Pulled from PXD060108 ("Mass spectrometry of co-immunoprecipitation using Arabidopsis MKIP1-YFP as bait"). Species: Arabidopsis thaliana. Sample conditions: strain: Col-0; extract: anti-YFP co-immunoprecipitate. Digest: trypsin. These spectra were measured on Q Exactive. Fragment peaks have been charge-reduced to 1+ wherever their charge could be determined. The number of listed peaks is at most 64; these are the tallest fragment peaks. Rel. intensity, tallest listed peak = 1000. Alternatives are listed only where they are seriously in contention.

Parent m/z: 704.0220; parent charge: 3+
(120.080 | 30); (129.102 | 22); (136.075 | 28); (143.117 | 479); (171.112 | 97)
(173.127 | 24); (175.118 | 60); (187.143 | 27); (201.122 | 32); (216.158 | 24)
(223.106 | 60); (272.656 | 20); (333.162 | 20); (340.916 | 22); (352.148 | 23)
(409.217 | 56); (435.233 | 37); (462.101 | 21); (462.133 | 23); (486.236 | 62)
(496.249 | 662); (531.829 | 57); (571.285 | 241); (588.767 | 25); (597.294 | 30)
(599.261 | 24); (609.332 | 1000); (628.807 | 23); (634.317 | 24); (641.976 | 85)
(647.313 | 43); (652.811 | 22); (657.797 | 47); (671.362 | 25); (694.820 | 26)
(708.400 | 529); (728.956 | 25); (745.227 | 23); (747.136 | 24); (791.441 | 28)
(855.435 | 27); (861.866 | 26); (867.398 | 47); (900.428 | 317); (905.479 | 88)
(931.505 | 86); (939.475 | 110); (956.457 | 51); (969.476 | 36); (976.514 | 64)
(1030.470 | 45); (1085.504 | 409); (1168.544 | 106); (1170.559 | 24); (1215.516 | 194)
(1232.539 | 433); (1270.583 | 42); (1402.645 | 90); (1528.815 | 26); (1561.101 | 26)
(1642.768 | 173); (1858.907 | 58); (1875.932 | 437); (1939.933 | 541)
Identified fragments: 609.332 = y5 | 496.249 = y4 | 1939.933 = y17 | 708.400 = y6 | 143.117 = a2 | 1875.932 = y17-CH4SO | 571.285 = b11^2 | 1642.768 = y14 | 171.112 = b2 | 1402.645 = b13 | 905.479 = y8-CH4SO | 976.514 = y9-CH4SO | 175.118 = y1 | 409.217 = y3 | 647.313 = y17^3 | 435.233 = int(PSIH) | 969.476 = y8 | 201.122 = int(SI) | 120.080 = F immonium | 791.441 = y7-CH4SO | 855.435 = y7 | 671.362 = int(PSIHHV) | 173.127 = int(SI-CO)
ID: GLPSIHHVNDANM(+15.99)VISFSR
Estimated probability: 0.99
Modifications: oxidation on M13
Precursor error: +0.8 ppm
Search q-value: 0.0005
Neutral mass: 2109.044 Da
Residues the ladder does not order: G1-L2, P3-I5, H6-A11, F17-S18